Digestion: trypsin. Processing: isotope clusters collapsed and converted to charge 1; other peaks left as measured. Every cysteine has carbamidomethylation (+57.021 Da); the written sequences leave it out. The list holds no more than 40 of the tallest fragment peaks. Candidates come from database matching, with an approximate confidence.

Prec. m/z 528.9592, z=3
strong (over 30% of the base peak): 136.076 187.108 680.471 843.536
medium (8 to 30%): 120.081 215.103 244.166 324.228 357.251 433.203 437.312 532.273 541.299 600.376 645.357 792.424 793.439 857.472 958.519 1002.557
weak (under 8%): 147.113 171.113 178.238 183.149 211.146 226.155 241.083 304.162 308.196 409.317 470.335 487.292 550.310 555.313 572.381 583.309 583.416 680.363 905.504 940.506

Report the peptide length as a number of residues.
It contains 14 residues.

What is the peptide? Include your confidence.
VALDSPPLFLVEER [0.99]

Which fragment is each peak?
304.162,y2 +ER
433.203,y3 +E
532.273,y4 +V
645.357,y5 +L
792.424,y6 +F
905.504,y7 +L
1002.557,y8 +P
550.310,y9 2+ +P
171.113,b2 +VA
583.309,b6
680.363,b7 +P
793.439,b8 +L
940.506,b9 +F
541.299,y9-H2O 2+
555.313,a6
308.196,int(PPL)
120.081,imm F

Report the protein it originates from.
Baculoviral IAP repeat-containing protein 5 (LOC113494845, A0A7E5VLD9, Trichoplusia ni), residues 4 to 17.

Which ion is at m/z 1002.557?
At m/z 1002.557 the ion is y8, which denotes the last 8 residues (PLFLVEER), charge 1+.

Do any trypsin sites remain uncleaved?
None present.

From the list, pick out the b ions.
b2, b6, b7, b8 and b9.